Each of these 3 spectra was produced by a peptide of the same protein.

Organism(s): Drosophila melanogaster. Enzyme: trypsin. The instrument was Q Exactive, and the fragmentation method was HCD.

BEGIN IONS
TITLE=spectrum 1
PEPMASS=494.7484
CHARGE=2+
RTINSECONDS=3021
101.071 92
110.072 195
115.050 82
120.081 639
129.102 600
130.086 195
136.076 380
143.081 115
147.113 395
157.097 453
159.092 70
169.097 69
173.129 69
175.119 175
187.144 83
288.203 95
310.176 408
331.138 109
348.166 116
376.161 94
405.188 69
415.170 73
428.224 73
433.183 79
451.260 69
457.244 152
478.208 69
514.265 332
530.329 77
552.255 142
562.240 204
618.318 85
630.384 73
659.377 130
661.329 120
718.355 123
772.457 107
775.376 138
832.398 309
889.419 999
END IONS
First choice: VGGGGFGFYK [99%]
Annotation:
115.050	GG internal
120.081	immonium F
129.102	a2
130.086	y1-NH3
136.076	immonium Y
147.113	y1
157.097	b2
310.176	y2
457.244	y3
514.265	y4
661.329	y5
718.355	y6
775.376	y7
832.398	y8
889.419	y9

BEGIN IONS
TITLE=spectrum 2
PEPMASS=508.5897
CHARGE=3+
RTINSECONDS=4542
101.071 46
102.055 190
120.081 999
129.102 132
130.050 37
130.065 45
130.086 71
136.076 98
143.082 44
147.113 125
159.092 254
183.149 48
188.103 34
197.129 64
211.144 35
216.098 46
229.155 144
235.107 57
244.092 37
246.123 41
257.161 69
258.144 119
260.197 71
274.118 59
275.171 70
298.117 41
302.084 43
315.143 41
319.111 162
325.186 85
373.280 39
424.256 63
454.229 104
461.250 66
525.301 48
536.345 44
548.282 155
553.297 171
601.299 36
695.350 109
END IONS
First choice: VPLNEFEFSWQK [99%]
Annotation:
101.071	immonium Q
102.055	immonium E
120.081	immonium F
129.102	y1-H2O
130.086	y1-NH3
147.113	y1
159.092	immonium W
183.149	PL-CO internal
197.129	b2
211.144	PL internal
216.098	NE-CO internal
235.107	FS internal
244.092	NE internal
246.123	SW-CO internal
257.161	y2-H2O
258.144	y2-NH3
274.118	SW internal
275.171	y2
315.143	WQ internal
325.186	PLN internal
424.256	b4
454.229	PLNE internal
461.250	y3
525.301	a5
548.282	y4
553.297	b5
601.299	PLNEF internal
695.350	y5

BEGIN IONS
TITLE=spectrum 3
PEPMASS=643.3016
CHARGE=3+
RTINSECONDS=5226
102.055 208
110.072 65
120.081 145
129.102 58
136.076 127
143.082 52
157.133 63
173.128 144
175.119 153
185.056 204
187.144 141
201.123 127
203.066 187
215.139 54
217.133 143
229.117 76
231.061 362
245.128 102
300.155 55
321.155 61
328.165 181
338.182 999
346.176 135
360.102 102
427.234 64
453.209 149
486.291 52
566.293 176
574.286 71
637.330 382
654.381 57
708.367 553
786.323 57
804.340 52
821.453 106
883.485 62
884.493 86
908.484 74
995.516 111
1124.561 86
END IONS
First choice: DDEPFTVESSLAALDYR [99%]
Annotation:
102.055	immonium E
120.081	immonium F
136.076	immonium Y
143.082	AA internal
173.128	TV-CO internal
175.119	y1
201.123	TV internal
203.066	a2
217.133	PF-CO internal
229.117	VE internal
231.061	b2
245.128	PF internal
300.155	ALD internal
321.155	y2-NH3
338.182	y2
346.176	y6-NH3(2+)
360.102	b3
453.209	y3
566.293	y4
574.286	PFTVE internal
637.330	y5
708.367	y6
786.323	b7-H2O
804.340	b7
821.453	y7
908.484	y8
995.516	y9
1124.561	y10

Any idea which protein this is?
Probable ATP-dependent RNA helicase pitchoune (pit, Q9VD51).

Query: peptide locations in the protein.
DDEPFTVESSLAALDYR (164-180), VPLNEFEFSWQK (554-565), VGGGGFGFYK (645-654).

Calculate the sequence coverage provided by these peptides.
Coverage: 39 of 680 residues, 6%.